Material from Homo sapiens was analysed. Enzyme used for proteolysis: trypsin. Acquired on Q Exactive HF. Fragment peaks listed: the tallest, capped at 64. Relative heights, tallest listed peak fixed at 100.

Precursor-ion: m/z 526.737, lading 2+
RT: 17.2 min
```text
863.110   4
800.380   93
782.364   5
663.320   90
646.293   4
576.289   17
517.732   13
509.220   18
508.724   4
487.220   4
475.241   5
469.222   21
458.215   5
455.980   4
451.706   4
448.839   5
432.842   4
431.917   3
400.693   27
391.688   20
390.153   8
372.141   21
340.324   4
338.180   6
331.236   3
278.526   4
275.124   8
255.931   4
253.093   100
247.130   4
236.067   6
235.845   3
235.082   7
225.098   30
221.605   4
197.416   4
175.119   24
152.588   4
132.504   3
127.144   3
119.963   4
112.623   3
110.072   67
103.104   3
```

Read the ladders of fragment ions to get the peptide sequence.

Precursor neutral mass is 1051.459 Da (m/z 526.737, charge state 2+).

y ions in order from the C-terminus, measured from water plus a proton (19.018):
y1 175.119: +156.101 = R
y2 338.180: +163.061 = Y
y3 475.241: +137.061 = H
y4 576.289: +101.048 = T
y5 663.320: +87.031 = S
y6 800.380: +137.060 = H
Spacing between the final y ion and MH+: 252.09 = possibly D + H (order not shown)

b fragments, read from the N-terminus, starting with one proton (1.007):
b2 253.093: +252.086 = possibly D + H (order not shown)
b3 390.153: +137.060 = H

Together the steps give [252.086]HSTHYR, with each open stretch written as its mass.

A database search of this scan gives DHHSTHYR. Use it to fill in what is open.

Gap 252.086 -> DH (252.086)
The whole peptide comes to 1051.458 Da, against 1051.459 measured.

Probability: 99%
Explained peaks:
ion	m/z
y1+	175.119
y2+	338.180
y3+	475.241
y4+	576.289
y5+	663.320
y6+	800.380
y6++	400.693
y7++	469.222
b2+	253.093
b3+	390.153
y3-NH3+	458.215
y5-NH3+	646.293
y6-H2O+	782.364
y6-H2O++	391.688
b2-H2O+	235.082
b3-H2O+	372.141
a2+	225.098
p-H2O++	517.732
internal HH-CO	247.130
internal HH	275.124
imm. H	110.072